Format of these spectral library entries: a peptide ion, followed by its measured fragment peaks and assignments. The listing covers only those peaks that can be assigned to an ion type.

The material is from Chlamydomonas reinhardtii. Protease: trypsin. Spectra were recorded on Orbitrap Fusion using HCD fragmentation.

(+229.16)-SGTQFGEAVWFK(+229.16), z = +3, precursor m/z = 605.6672
102.055 (14) [imm E]
120.081 (209) [imm F]
159.078 (14) [int. GT]
159.092 (331) [imm W]
173.092 (12) [int. EA-CO]
187.071 (174) [int. GE]
201.087 (20) [int. EA]
205.098 (37) [int. FG]
230.171 (93) [tag ion]
240.096 (14) [int. GEA-H2O]
258.109 (63) [int. GEA]
258.160 (23) [int. VW-CO]
286.155 (28) [int. VW]
317.202 (14) [b1]
334.140 (97) [int. FGE]
346.702 (129) [y3-NH3++]
355.218 (28) [y3++]
376.276 (454) [y1]
405.176 (20) [int. FGEA]
457.259 (17) [b3-H2O]
475.272 (67) [b3]
523.345 (870) [y2]
575.336 (38) [a4]
585.325 (26) [b4-H2O]
603.331 (604) [b4]
692.402 (32) [y3-NH3]
709.425 (999) [y3]
722.402 (40) [a5]
733.376 (30) [b5-NH3]
750.400 (338) [b5]
790.398 (16) [b6-NH3]
807.420 (260) [b6]
879.526 (64) [y5]
908.473 (68) [a7]
936.466 (452) [b7]
979.508 (47) [a8]
1007.502 (609) [b8]
1078.569 (35) [a9]
1106.570 (279) [b9]
Chance of being right: 99%

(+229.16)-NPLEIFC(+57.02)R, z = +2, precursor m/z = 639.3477
112.087 (33) [imm R-NH3]
120.081 (114) [imm F]
133.043 (52) [imm C(cam)]
158.092 (30) [y1-NH3]
175.119 (210) [y1]
183.149 (17) [int. PL-CO]
211.143 (23) [int. PL]
230.170 (366) [tag ion]
308.105 (25) [int. FC(+57.02)]
316.219 (181) [a1]
318.123 (175) [y2-NH3]
335.152 (29) [y2]
340.188 (51) [int. PLE]
344.213 (624) [b1]
441.266 (33) [b2]
453.269 (24) [int. PLEI]
465.191 (103) [y3-NH3]
482.217 (55) [y3]
526.353 (26) [a3]
554.350 (95) [b3]
595.303 (233) [y4]
630.348 (31) [prec-H2O++]
630.835 (237) [prec-NH3++]
655.399 (80) [a4]
683.393 (525) [b4]
706.340 (20) [y5-H2O]
768.481 (38) [a5]
796.478 (345) [b5]
837.430 (59) [y6]
915.554 (17) [a6]
917.447 (57) [y7-NH3]
934.483 (999) [y7]
943.545 (206) [b6]
1075.580 (43) [a7]
1103.576 (65) [b7]
Chance of being right: 99%

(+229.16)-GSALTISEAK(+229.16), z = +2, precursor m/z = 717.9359
230.170 (999) [tag ion]
259.200 (62) [a1]
287.193 (116) [b1]
374.224 (155) [b2]
376.275 (392) [y1]
445.258 (319) [b3]
447.313 (415) [y2]
530.351 (120) [a4]
558.344 (437) [b4]
576.360 (131) [y3]
659.392 (514) [b5]
663.391 (463) [y4]
708.935 (355) [prec-H2O++]
772.478 (295) [b6]
776.478 (254) [y5]
859.514 (262) [b7]
877.521 (504) [y6]
960.562 (72) [a8]
970.531 (129) [b8-H2O]
988.551 (365) [b8]
990.608 (199) [y7]
1059.583 (108) [b9]
1061.643 (169) [y8]
1148.672 (139) [y9]
Chance of being right: 99%

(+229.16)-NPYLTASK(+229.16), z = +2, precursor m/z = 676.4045
136.075 (25) [imm Y]
230.171 (486) [tag ion]
233.129 (42) [int. PY-CO]
261.124 (56) [int. PY]
316.218 (196) [a1]
344.213 (802) [b1]
374.207 (20) [int. PYL]
376.276 (146) [y1]
441.266 (62) [b2]
463.308 (175) [y2]
475.256 (12) [int. PYLT]
504.801 (24) [y7++]
534.346 (184) [y3]
576.339 (79) [a3]
587.299 (20) [b3-NH3]
604.330 (199) [b3]
617.386 (18) [y4-H2O]
635.395 (390) [y4]
667.403 (92) [prec-H2O++]
667.892 (292) [prec-NH3++]
689.419 (62) [a4]
717.414 (196) [b4]
748.479 (249) [y5]
790.462 (17) [a5]
800.459 (13) [b5-H2O]
818.463 (135) [b5]
871.488 (24) [b6-H2O]
889.498 (93) [b6]
911.540 (117) [y6]
976.526 (62) [b7]
990.580 (32) [y7-H2O]
1008.595 (999) [y7]
Chance of being right: 99%

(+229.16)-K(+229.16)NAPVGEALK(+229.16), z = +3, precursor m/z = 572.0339
230.171 (447) [tag ion]
294.217 (83) [b1++]
351.240 (232) [b2++]
376.276 (556) [y1]
386.758 (933) [b3++]
435.286 (190) [b4++]
471.796 (154) [y7++]
484.819 (626) [b5++]
489.360 (365) [y2]
513.332 (184) [b6++]
560.398 (391) [y3]
566.029 (133) [prec-H2O+++]
566.363 (406) [prec-NH3+++]
577.850 (547) [b7++]
587.423 (45) [b1]
613.371 (429) [b8++]
669.915 (145) [b9++]
689.448 (149) [y4]
701.473 (87) [b2]
746.464 (999) [y5]
772.511 (316) [b3]
845.531 (270) [y6]
942.584 (763) [y7]
1013.623 (88) [y8]
1127.666 (83) [y9]
1154.708 (50) [b7]
1225.732 (57) [b8]
Chance of being right: 99%

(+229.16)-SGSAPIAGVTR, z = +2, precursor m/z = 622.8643
112.087 (67) [imm R-NH3]
158.093 (131) [y1-NH3]
175.119 (720) [y1]
183.150 (45) [int. PI-CO]
201.124 (61) [int. VT]
211.145 (37) [int. PI]
230.170 (721) [tag ion]
259.141 (424) [y2-NH3]
276.167 (75) [y2]
282.181 (46) [int. API]
289.208 (138) [a1]
317.204 (285) [b1]
329.182 (37) [int. AGVT]
339.203 (45) [int. PIAG]
346.230 (42) [a2]
374.224 (121) [b2]
415.232 (110) [y4-NH3]
432.258 (109) [y4]
461.257 (335) [b3]
486.267 (115) [y5-NH3]
503.299 (130) [y5]
504.299 (250) [a4]
514.280 (35) [b4-H2O]
532.294 (895) [b4]
601.352 (165) [a5]
613.858 (728) [prec-H2O++]
616.376 (44) [y6]
629.344 (107) [b5]
713.433 (708) [y7]
742.431 (609) [b6]
784.470 (267) [y8]
813.468 (478) [b7]
870.493 (999) [b8]
928.524 (578) [y10]
941.568 (149) [a9]
969.558 (476) [b9]
1052.593 (51) [b10-H2O]
1070.603 (336) [b10]
Chance of being right: 99%